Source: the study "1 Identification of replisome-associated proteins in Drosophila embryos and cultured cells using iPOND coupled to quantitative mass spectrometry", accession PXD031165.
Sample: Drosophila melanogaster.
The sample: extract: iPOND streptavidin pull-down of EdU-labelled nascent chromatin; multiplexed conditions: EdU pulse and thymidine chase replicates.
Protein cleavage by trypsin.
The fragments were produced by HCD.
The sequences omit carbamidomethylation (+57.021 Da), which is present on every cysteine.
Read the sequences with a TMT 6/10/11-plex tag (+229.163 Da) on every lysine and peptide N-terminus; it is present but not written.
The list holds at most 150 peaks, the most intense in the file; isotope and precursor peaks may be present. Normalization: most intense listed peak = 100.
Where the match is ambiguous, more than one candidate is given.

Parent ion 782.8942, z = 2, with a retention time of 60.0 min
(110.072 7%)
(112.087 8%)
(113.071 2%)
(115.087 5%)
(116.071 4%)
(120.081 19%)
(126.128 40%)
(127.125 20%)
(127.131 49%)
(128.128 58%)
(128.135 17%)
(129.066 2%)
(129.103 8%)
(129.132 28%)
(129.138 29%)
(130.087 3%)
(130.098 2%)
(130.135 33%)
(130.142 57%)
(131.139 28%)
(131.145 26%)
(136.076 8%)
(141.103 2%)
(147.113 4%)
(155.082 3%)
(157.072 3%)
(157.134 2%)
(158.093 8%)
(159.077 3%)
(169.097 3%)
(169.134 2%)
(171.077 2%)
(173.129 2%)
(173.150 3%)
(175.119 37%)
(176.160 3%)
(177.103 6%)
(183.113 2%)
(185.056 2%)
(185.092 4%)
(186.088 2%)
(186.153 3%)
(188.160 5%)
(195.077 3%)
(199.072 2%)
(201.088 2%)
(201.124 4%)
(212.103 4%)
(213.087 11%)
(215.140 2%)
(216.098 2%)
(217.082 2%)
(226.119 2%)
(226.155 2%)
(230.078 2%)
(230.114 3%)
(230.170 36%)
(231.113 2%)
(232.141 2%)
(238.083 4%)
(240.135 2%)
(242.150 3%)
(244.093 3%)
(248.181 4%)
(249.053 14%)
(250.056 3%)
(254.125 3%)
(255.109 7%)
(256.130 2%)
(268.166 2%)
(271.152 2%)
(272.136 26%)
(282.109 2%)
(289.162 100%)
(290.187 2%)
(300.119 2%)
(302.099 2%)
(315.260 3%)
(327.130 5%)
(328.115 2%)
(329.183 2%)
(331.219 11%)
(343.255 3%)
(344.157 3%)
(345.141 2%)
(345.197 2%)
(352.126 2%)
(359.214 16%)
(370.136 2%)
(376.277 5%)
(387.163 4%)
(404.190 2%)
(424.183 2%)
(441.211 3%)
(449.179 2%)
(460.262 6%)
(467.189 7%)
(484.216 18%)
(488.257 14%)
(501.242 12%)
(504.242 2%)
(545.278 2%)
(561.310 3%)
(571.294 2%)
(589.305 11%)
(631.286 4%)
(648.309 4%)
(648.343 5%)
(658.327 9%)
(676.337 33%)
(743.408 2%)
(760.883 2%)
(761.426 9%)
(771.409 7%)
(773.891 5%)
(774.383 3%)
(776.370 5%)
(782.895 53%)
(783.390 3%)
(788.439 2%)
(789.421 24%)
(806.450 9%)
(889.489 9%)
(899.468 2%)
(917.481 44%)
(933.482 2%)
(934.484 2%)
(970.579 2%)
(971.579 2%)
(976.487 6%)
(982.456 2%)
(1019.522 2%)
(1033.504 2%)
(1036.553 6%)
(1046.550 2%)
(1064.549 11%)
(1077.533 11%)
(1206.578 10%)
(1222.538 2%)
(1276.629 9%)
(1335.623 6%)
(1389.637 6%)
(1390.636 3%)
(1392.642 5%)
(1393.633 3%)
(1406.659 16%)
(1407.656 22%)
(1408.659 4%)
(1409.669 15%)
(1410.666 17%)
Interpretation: EETSLQFPDNR - 0.99
Modified residues: only the fixed ones; Molecular formula: C64[13C]4H106N17[15N]O24; Calculated mass: 1563.7732 Da; Precursor error: +0.4 ppm; Protein match: Bifunctional glutamate/proline--tRNA ligase (GluProRS, P28668); Protein positions: 36-46; Measured neutral mass: 1563.774 Da; Residues whose order the peaks leave open: none
Fragment annotation:
| m/z | ion |
|---|---|
| 175.119 | y1+ |
| 289.162 | y2+ |
| 404.190 | y3+ |
| 501.242 | y4+ |
| 648.309 | y5+ |
| 776.370 | y6+ |
| 976.487 | y8+ |
| 1077.533 | y9+ |
| 1206.578 | y10+ |
| 359.214 | b1+ |
| 488.257 | b2+ |
| 589.305 | b3+ |
| 676.337 | b4+ |
| 789.421 | b5+ |
| 917.481 | b6+ |
| 1064.549 | b7+ |
| 1276.629 | b9+ |
| 158.093 | y1-NH3+ |
| 271.152 | y2-H2O+ |
| 272.136 | y2-NH3+ |
| 387.163 | y3-NH3+ |
| 484.216 | y4-NH3+ |
| 631.286 | y5-NH3+ |
| 571.294 | b3-H2O+ |
| 658.327 | b4-H2O+ |
| 771.409 | b5-H2O+ |
| 899.468 | b6-H2O+ |
| 331.219 | a1+ |
| 460.262 | a2+ |
| 561.310 | a3+ |
| 648.343 | a4+ |
| 761.426 | a5+ |
| 889.489 | a6+ |
| 1036.553 | a7+ |
| 773.891 | parent-H2O++ |
| 774.383 | parent-NH3++ |
| 782.895 | parent++ |
| 173.129 | internal-SL-CO |
| 183.113 | internal-SL-H2O |
| 185.092 | internal-PD-CO |
| 201.124 | internal-SL |
| 213.087 | internal-PD |
| 230.078 | internal-DN |
| 242.150 | internal-LQ |
| 327.130 | internal-PDN |
| 329.183 | internal-SLQ |
| 112.087 | immonium R-NH3 |
| 120.081 | immonium F |
| 230.170 | intact tag |
| 126.128 | reporter |
| 127.125 | reporter |
| 127.131 | reporter |
| 128.128 | reporter |
| 128.135 | reporter |
| 129.132 | reporter |
| 129.138 | reporter |
| 130.135 | reporter |
| 130.142 | reporter |
| 131.139 | reporter |
| 131.145 | reporter |